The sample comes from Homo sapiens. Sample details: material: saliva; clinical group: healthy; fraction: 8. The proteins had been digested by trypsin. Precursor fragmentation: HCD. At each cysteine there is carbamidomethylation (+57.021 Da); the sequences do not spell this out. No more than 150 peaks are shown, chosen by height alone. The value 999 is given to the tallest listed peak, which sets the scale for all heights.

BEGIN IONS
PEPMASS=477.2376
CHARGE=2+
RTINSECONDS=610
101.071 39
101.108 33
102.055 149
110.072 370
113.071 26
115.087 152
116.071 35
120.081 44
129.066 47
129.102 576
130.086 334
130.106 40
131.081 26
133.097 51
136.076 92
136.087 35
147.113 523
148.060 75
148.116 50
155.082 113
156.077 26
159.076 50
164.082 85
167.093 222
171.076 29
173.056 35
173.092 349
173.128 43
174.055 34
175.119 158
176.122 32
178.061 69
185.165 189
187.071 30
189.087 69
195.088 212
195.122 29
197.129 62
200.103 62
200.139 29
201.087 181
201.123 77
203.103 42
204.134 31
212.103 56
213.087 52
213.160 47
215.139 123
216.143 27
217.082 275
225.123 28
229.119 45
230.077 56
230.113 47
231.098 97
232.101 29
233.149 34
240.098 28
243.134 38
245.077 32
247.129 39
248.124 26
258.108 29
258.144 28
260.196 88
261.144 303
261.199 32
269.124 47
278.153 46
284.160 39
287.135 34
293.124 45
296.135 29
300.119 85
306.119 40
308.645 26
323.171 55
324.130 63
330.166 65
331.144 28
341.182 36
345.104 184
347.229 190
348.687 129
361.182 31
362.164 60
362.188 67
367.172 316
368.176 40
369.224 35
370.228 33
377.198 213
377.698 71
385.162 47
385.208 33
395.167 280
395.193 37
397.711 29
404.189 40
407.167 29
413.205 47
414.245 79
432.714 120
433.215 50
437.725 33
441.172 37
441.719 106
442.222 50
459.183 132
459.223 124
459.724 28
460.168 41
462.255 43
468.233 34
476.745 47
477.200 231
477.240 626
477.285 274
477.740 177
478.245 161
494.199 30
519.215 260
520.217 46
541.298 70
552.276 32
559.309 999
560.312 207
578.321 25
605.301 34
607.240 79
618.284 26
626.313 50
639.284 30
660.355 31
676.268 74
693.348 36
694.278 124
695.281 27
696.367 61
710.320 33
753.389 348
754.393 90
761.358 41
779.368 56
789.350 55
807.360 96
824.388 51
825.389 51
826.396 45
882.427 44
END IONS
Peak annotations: 147.113 y1, 260.196 y2, 347.229 y3, 462.255 y4, 559.309 y5, 696.367 y6, 348.687 y6²⁺, 753.389 y7, 377.198 y7²⁺, 882.427 y8, 441.719 y8²⁺, 201.087 b2, 258.108 b3, 395.167 b4, 694.278 b7, 807.360 b8, 404.189 b8²⁺, 129.102 y1-H2O, 130.086 y1-NH3, 541.298 y5-H2O, 432.714 y8-H2O²⁺, 240.098 b3-H2O, 676.268 b7-H2O, 789.350 b8-H2O, 173.092 a2, 230.113 a3, 367.172 a4, 779.368 a8, 468.233 prec-H2O²⁺, 477.240 prec²⁺, 159.076 int(EG-CO), 167.093 int(GH-CO), 173.128 int(SL-CO), 187.071 int(EG), 195.088 int(GH), 201.123 int(SL), 213.087 int(PD), 300.119 int(PDS), 306.119 int(EGH-H2O), 324.130 int(EGH), 407.167 int(GHPD), 413.205 int(PDSL), 101.108 immonium K, 102.055 immonium E, 110.072 immonium H, 130.106 y1-H2O 13C, 148.116 y1 13C, 261.199 y2 13C, 368.176 a4 13C, 377.698 y7²⁺ 13C, 433.215 y8-H2O²⁺ 13C, 442.222 y8²⁺ 13C, 477.740 prec²⁺ 13C, 478.245 prec²⁺ 13C2, 560.312 y5 13C, 695.281 b7 13C, 754.393 y7 13C
Putative peptide: AEGHPDSLK, 0.99
Modifications: none
Molecular formula: C40H64N12O15
Calculated monoisotopic mass: 952.4614 Da
Mass error: -0.8 ppm
Share of listed intensity explained: 59%
Backbone bonds with an ion: 8 of 8
Protein: Nectin-4 (NECTIN4, Q96NY8)
Position in protein: 420-428
Measured neutral mass: 952.461 Da
Residues whose order the peaks leave open: none